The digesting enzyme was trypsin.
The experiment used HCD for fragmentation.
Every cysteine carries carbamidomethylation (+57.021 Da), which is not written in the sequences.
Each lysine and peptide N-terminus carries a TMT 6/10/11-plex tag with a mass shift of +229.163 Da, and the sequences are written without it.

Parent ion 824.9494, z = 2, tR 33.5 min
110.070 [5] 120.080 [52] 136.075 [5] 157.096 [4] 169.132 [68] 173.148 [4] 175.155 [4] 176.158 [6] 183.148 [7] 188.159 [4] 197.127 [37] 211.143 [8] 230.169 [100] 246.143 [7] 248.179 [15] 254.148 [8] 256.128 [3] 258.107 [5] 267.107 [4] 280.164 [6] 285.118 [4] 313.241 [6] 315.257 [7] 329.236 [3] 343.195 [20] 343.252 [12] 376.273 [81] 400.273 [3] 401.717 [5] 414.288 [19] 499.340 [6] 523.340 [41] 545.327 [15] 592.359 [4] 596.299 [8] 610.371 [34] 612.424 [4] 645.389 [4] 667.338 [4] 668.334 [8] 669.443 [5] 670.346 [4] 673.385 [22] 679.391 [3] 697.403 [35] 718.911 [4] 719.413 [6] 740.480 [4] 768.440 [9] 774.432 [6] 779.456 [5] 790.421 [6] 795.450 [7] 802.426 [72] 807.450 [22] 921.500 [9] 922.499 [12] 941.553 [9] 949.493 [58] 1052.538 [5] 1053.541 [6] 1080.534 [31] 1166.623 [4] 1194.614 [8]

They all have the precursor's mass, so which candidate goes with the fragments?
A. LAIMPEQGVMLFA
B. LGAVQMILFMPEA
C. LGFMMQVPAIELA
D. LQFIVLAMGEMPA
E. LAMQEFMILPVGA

Answer: E, LAMQEFMILPVGA. Count of matched b and y ions: 2 for A, 2 for B, 2 for C, 1 for D and 9 for E.

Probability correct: 99%
Peak identities:
y3: 246.143
y4: 343.195
b1: 343.252
b2: 414.288
b3: 545.327
b4: 673.385
b5: 802.426
b6: 949.493
b7: 1080.534
a1: 315.257
a4: 645.389
a5: 774.432
a6: 921.500
a7: 1052.538
PVG internal: 254.148
imm F: 120.080
intact tag: 230.169
a7 iso1: 1053.541